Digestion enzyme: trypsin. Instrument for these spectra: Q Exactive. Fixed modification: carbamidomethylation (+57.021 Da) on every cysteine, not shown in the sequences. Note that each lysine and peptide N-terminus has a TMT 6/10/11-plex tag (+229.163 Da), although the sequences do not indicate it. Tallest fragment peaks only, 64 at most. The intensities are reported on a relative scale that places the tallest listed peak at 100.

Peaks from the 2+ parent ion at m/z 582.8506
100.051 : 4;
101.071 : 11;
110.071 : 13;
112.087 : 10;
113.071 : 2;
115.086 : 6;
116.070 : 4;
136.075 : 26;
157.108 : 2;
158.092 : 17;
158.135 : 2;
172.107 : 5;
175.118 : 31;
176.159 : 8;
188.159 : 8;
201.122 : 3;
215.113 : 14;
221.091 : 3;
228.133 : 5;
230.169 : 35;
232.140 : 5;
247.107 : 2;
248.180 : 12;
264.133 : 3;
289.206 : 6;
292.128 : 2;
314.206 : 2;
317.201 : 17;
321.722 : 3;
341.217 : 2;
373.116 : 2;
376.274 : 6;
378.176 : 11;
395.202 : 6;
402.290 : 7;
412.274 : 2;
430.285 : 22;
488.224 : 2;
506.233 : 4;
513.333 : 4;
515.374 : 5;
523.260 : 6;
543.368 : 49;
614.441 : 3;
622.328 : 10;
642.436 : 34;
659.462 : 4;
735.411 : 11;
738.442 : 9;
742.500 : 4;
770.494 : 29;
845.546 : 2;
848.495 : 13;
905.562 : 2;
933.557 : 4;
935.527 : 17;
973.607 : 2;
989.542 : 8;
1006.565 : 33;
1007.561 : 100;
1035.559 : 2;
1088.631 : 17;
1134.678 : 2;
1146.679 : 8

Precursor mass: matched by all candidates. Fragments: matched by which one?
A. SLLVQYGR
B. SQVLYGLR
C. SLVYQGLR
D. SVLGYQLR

A fits best. Matched fragment ions of the b and y series: 13 for A, 3 for B, 5 for C and 3 for D.

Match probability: 0.99
Ions assigned:
| m/z | ion |
|---|---|
| 101.071 | immonium Q |
| 112.087 | immonium R-NH3 |
| 136.075 | immonium Y |
| 157.108 | y1-H2O |
| 158.092 | y1-NH3 |
| 175.118 | y1 |
| 215.113 | y2-NH3 |
| 221.091 | internal-YG |
| 228.133 | internal-VQ |
| 230.169 | whole tag |
| 232.140 | y2 |
| 264.133 | internal-QY-CO |
| 289.206 | a1 |
| 292.128 | internal-QY |
| 317.201 | b1 |
| 341.217 | internal-LVQ |
| 378.176 | y3-NH3 |
| 395.202 | y3 |
| 402.290 | a2 |
| 412.274 | b2-H2O |
| 430.285 | b2 |
| 506.233 | y4-NH3 |
| 515.374 | a3 |
| 523.260 | y4 |
| 543.368 | b3 |
| 614.441 | a4 |
| 622.328 | y5 |
| 642.436 | b4 |
| 735.411 | y6 |
| 742.500 | a5 |
| 770.494 | b5 |
| 848.495 | y7 |
| 905.562 | a6 |
| 933.557 | b6 |